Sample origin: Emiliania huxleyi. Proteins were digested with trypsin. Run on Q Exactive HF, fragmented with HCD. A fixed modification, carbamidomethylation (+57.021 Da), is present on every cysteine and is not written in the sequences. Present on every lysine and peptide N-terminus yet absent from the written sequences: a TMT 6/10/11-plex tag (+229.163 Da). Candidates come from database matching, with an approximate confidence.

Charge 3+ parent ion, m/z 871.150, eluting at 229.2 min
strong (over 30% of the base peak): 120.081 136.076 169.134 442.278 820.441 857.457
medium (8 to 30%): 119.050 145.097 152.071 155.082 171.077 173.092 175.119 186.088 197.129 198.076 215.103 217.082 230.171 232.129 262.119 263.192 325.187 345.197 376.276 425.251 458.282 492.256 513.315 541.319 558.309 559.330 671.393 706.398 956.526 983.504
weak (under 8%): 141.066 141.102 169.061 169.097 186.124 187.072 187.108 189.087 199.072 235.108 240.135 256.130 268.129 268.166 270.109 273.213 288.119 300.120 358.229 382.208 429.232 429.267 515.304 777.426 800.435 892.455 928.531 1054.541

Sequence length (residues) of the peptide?
The peptide has 23 residues.

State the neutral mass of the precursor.
Take the m/z, subtract 1.00728, multiply what remains by 3, and you get 2610.428 Da.

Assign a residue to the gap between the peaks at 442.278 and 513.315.
It works out to 71.037, which fits alanine (A) (residue mass 71.037).

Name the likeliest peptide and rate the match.
QAELEGVVAPVQGVLDTYAPGLR [almost certain, 99%]

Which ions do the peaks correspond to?
136.076 → imm Y
175.119 → y1
230.171 → intact tag
268.166 → int(VAP)
325.187 → int(PVQ)
358.229 → b1
382.208 → int(PVQG)
425.251 → y4-NH3
429.232 → int(VLDT)
429.267 → b2
442.278 → y4
513.315 → y5
558.309 → b3
671.393 → b4
777.426 → y7
800.435 → b5
857.457 → b6
892.455 → y8
928.531 → a7
956.526 → b7